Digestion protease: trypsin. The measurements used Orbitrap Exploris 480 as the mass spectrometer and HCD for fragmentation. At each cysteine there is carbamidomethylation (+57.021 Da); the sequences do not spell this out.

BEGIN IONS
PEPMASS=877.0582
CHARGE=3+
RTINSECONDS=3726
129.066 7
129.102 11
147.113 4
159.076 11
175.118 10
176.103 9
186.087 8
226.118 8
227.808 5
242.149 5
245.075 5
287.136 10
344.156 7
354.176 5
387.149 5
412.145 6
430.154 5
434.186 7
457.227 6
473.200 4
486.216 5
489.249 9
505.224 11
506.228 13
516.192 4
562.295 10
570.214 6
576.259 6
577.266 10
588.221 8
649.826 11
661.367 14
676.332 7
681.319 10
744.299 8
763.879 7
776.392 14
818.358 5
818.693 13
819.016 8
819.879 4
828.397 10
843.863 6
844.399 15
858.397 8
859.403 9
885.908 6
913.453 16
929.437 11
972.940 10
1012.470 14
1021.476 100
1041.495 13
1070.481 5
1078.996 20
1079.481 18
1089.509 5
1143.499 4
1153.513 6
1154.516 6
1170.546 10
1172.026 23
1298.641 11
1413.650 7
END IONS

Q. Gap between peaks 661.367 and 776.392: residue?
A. Between the peaks lies a gap of 115.025, matching aspartate (D), for which the residue mass is 115.027.

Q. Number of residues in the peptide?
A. 24 residues long.

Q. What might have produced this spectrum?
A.
  TGQGEDPSSDELDKEQHDVTNATR	firm

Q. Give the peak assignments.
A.
- y18²⁺, 1021.476
- y21²⁺, 1172.026
- y19²⁺, 1078.996
- y8, 913.453
- y18-H2O²⁺, 1012.470
- y6, 661.367
- y7, 776.392
- y9, 1041.495
- b2, 159.076
- y11, 1298.641
- y11²⁺, 649.826
- y16²⁺, 929.437
- y1, 175.118
- b3, 287.136
- y14²⁺, 828.397
- y5, 562.295
- y10-NH3²⁺, 577.266
- y10, 1170.546
- y17²⁺, 972.940
- int(GQ), 186.087
- b6, 588.221
- y13²⁺, 763.879
- y12, 1413.650
- b4, 344.156
- y15²⁺, 885.908
- b6-H2O, 570.214
- y10-NH3 M+1, 1154.516
- y10-NH3, 1153.513
- y8²⁺, 457.227
- int(DPSS), 387.149
- int(ED), 245.075
- y19-NH3²⁺, 1070.481
- int(QGED), 430.154
- y14-NH3²⁺, 819.879
- b5, 473.200
- int(PSSDE), 516.192
- y20²⁺, 1143.499